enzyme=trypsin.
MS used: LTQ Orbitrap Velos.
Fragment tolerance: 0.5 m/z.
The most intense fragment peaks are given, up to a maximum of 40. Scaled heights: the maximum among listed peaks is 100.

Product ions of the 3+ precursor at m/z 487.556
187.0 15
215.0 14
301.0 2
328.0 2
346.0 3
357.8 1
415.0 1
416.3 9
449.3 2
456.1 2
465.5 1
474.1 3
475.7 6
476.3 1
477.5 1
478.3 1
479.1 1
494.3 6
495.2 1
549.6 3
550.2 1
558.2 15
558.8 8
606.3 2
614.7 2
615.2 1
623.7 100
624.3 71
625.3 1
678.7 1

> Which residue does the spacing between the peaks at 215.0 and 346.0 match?
Gap 131.0: methionine (M), residue mass 131.0.

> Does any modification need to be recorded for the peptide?
Nope.

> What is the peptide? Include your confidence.
DVMQGTDEHVVCK
ID confidence: high, 99%
Alternatives: none in contention

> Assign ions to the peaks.
187.0 → a2
215.0 → b2
346.0 → b3
416.3 → y11 3+
449.3 → y12 3+
474.1 → b4
494.3 → y9 2+
558.2 → y10 2+
614.7 → y11-H2O 2+
623.7 → y11 2+

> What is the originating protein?
Immunoglobulin heavy constant mu (IGHM, P01871), residues 77 to 89.